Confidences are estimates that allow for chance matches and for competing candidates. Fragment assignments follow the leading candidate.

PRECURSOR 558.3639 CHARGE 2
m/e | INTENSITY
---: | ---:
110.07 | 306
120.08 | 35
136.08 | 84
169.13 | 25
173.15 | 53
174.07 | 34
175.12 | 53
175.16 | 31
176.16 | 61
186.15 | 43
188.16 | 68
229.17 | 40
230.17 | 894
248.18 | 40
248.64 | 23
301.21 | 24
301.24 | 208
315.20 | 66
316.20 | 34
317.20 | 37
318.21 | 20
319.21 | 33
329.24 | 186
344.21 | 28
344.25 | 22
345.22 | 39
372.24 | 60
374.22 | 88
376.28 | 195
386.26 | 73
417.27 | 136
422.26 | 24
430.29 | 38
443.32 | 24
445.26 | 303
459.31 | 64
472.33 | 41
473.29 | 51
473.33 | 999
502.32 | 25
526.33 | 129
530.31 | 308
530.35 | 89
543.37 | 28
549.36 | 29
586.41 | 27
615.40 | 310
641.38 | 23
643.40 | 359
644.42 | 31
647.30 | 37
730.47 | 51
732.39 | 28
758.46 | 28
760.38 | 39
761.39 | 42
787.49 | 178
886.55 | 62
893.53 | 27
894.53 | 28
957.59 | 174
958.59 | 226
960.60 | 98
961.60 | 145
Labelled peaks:
- 376.28: y1
- 473.33: y2
- 586.41: y3
- 730.47: y5
- 787.49: y6
- 329.24: b1
- 386.26: b2
- 473.29: b3
- 530.31: b4
- 643.40: b5
- 301.24: a1
- 502.32: a4
- 615.40: a5
- 549.36: p-H2O 2+
- 230.17: cleaved tag
Assignment: (tmt)-VGSGIPK(tmt)
Match confidence: confident, 98%
Formula: C45[13C]8H92N10[15N]2O13 | Monoisotopic mass: 1114.7116 Da | Mass error: +1.5 ppm | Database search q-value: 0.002 | Observed mass: 1114.713 Da | Residues the ladder does not order: none

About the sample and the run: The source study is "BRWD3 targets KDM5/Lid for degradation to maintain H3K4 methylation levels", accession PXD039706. The sample under study is from Drosophila melanogaster. The sample: material: embryos; time: 18-24 h after egg laying; extract: anti-HA immunoprecipitation; mixed conditions: BRWD3-HA IP and Oregon-R control IP, 3 replicates each. Proteolysis: trypsin. Setup: Orbitrap Fusion, HCD.